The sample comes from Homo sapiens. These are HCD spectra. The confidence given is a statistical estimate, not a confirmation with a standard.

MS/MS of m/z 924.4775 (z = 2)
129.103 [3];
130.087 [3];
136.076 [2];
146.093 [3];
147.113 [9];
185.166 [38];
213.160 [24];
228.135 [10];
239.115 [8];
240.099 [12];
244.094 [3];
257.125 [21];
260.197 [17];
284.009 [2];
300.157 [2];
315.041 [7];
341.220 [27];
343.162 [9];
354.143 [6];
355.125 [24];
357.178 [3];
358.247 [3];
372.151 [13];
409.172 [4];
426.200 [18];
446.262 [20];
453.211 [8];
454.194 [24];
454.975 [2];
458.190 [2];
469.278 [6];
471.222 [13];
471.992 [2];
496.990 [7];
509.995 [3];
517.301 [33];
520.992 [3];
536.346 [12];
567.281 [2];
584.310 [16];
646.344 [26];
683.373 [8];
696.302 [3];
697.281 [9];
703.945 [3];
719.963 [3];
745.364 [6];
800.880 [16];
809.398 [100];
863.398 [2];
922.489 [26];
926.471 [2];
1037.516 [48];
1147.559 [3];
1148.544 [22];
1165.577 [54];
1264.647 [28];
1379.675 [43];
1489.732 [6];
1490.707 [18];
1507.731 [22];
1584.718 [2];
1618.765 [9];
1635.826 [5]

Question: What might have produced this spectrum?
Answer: LVQQDVQDLYEAGELK
Probability correct: 0.99

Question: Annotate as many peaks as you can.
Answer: y1 (147.113); y2 (260.197); y4 (446.262); y5 (517.301); y6 (646.344); y7 (809.398); y8 (922.489); y9 (1037.516); y10 (1165.577); y11 (1264.647); y12 (1379.675); y13 (1507.731); b2 (213.160); b3 (341.220); b4 (469.278); b5 (584.310); b6 (683.373); y1-H2O (129.103); y1-NH3 (130.087); y10-H2O (1147.559); y10-NH3 (1148.544); y13-H2O (1489.732); y13-NH3 (1490.707); y13-H2O 2+ (745.364); y14-NH3 (1618.765); b5-NH3 (567.281); a2 (185.166); int. VQ (228.135); int. QD (244.094); int. QQ (257.125); int. GEL (300.157); int. QDV (343.162); int. QDL (357.178); int. QQD (372.151); int. DVQD (458.190); int. VQQD (471.222); immonium Y (136.076)

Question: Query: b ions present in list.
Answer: b2, b3, b4, b5 and b6.

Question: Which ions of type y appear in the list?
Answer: y1, y2, y4, y5, y6, y7, y8, y9, y10, y11, y12 and y13.

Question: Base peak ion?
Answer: m/z 809.398 is due to y7, that is, the last 7 residues (YEAGELK), charge 1+.